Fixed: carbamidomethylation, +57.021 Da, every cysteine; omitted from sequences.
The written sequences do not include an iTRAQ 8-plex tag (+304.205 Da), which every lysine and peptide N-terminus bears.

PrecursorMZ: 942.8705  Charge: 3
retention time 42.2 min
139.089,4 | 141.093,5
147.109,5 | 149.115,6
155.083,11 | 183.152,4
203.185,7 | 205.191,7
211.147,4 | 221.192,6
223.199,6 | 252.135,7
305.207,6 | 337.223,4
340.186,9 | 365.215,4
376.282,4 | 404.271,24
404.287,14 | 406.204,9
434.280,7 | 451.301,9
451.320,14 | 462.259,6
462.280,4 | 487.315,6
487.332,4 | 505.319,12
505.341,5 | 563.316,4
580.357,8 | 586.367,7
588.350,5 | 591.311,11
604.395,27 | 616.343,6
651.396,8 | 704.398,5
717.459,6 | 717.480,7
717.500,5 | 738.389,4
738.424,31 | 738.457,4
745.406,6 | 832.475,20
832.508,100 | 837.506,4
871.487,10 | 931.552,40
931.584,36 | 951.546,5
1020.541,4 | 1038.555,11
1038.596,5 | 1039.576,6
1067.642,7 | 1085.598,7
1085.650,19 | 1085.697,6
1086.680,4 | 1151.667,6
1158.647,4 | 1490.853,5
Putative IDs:
- VTVLDVPGPPGPIEISNVSAEK, 99%
Molecular formula: C113[13C]14H212N30[15N]2O39 | Theoretical neutral mass: 2825.6000 Da | From protein: Titin (TTN, A0ABI8A553) | Organism: Felis catus | Precursor neutral mass: 2825.590 Da
What each peak is: 832.508: b_5, 931.584: b_6, 738.424: y_4, 604.395: b_3, 1085.650: b_8, 404.287: b_1, 451.320: y_1, 1038.555: y_7, 155.083: int(PG), 591.311: int(PPGPIE), 871.487: y_14²⁺, 340.186: int(PIE), 651.396: y_3, 580.357: y_2, 252.135: int(PGP), 717.480: b_4, 1067.642: b_8-H2O, 1151.667: y_8, 487.315: b_2-H2O, 1490.853: y_11, 951.546: y_6, 376.282: a_1, 837.506: y_5

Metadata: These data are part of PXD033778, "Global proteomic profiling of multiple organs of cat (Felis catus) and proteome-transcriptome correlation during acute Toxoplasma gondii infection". Source species: Felis catus. The digesting enzyme was trypsin. Mass spectrometer: TripleTOF 5600.